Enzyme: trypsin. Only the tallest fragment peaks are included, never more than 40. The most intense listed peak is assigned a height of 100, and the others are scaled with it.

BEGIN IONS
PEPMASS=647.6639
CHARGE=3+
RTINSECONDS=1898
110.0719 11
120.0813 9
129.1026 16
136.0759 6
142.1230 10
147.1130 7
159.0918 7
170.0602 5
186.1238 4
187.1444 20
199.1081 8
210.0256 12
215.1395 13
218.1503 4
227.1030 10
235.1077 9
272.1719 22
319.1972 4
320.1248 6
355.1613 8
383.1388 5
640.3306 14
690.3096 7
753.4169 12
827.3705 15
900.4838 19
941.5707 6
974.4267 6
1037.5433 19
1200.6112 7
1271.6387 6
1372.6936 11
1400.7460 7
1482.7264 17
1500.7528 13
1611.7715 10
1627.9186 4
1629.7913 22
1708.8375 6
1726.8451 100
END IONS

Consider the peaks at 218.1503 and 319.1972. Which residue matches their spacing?
Measured gap 101.0469 versus residue mass 101.0477: a match to threonine (T).

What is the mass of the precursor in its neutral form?
Computed: 1939.970 Da. Method: (m/z − 1.00728) × 3.

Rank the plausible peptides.
LTPEQTAYHFITGYTAK - secure

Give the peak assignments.
  147.1130 y1+ +K
  218.1503 y2+ +A
  319.1972 y3+ +T
  640.3306 y6+ +TGY
  753.4169 y7+ +I
  900.4838 y8+ +F
  1037.5433 y9+ +H
  1200.6112 y10+ +Y
  1271.6387 y11+ +A
  1372.6936 y12+ +T
  1500.7528 y13+ +Q
  1629.7913 y14+ +E
  1726.8451 y15+ +P
  215.1395 b2+ +LT
  129.1026 y1-H2O+
  1611.7715 y14-H2O+
  1708.8375 y15-H2O+
  187.1444 a2+
  199.1081 int TP
  227.1030 int PE
  235.1077 int AY
  355.1613 int PEQ
  690.3096 int PEQTAY
  110.0719 immonium H
  120.0813 immonium F
  136.0759 immonium Y

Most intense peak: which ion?
The signal at m/z 1726.8451 corresponds to y15+, namely the last 15 residues (PEQTAYHFITGYTAK), charge 1+.